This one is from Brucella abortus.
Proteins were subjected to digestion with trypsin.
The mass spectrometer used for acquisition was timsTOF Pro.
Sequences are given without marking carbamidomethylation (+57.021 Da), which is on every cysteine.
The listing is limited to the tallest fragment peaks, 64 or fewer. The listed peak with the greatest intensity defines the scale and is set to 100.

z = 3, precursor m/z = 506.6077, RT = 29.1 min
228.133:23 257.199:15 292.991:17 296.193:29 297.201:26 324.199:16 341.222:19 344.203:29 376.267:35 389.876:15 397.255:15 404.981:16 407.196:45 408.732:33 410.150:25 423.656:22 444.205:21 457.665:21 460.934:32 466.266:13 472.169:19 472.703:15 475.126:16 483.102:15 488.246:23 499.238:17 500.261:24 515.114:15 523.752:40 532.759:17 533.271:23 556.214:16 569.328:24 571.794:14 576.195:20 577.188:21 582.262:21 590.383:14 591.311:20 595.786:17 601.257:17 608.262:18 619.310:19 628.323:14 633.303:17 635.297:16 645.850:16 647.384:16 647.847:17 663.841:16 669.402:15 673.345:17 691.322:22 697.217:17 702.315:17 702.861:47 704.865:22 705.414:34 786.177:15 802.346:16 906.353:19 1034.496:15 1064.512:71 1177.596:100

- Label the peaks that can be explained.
  590.383 y5 | 705.414 y6 | 1064.512 y9 | 532.759 y9^2 | 1177.596 y10 | 645.850 y11^2 | 702.861 y12^2 | 228.133 b2 | 341.222 b3 | 569.328 b5 | 257.199 y2-H2O | 344.203 y6-H2O^2 | 408.732 y7-H2O^2 | 523.752 y9-H2O^2

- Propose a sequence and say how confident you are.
  INLIDDEDTITKK
Chance of being right: 0.99